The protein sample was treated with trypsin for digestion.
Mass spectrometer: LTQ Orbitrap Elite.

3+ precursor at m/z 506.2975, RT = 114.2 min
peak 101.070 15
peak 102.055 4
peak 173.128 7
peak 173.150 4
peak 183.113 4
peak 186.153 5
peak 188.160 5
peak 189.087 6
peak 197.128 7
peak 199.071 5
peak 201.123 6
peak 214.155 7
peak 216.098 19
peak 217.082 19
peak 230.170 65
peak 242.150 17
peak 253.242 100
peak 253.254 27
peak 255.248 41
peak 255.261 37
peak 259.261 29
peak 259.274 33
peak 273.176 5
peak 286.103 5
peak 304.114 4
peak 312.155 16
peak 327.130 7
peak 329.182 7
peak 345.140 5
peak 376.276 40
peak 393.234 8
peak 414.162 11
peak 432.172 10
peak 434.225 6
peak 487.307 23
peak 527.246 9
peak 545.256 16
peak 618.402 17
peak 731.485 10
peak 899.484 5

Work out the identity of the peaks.
y1 (376.276); y3 (618.402); y4 (731.485); b2 (201.123); b5 (545.256); b8 (899.484); y2-H2O (487.307); b2-H2O (183.113); b3-H2O (312.155); b5-H2O (527.246); a2 (173.128); int SES-H2O (286.103); int SES (304.114); int ESQ-H2O (327.130); int SQI (329.182); int ESQ (345.140); int SESQ (432.172); immonium Q (101.070); immonium E (102.055); intact tag (230.170)

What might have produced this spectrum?
ISESQIQLLEK(tmt) (confident, 99%)

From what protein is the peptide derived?
Vitellogenin (MGAL_10B083961, A0A8B6F3S5), residues 1705 to 1715.